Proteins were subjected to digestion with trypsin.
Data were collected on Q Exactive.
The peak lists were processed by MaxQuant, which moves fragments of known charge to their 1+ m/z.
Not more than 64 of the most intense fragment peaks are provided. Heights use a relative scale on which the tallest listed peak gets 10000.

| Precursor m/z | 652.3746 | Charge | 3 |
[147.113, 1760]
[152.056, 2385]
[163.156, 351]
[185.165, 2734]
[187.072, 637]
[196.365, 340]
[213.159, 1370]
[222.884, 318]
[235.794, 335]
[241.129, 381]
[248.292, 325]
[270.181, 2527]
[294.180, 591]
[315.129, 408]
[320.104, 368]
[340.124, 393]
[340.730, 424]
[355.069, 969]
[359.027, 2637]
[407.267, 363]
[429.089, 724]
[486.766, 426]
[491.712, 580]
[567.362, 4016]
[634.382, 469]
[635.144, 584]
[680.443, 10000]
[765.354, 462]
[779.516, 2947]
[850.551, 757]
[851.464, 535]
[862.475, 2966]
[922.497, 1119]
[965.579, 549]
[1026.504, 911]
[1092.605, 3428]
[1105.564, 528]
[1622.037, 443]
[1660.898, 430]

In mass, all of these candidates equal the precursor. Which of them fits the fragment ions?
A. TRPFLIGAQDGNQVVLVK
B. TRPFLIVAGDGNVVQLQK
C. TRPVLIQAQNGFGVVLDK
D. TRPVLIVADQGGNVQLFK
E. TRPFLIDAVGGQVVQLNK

D, peptide TRPVLIVADQGGNVQLFK. b and y ions that find a matching peak: 1 for A, 1 for B, 4 for C, 12 for D and 1 for E.

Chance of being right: 0.99
Fragment annotation: y_1 at 147.113; y_2 at 294.180; y_3 at 407.267; y_5 at 634.382; y_8 at 862.475; y_10 at 1105.564; b_5 at 567.362; b_6 at 680.443; b_6^2+ at 340.730; b_7 at 779.516; b_8 at 850.551; b_9 at 965.579; b_2-NH3 at 241.129; int. VL-CO at 185.165; int. AD at 187.072; int. VL at 213.159; int. ADQ at 315.129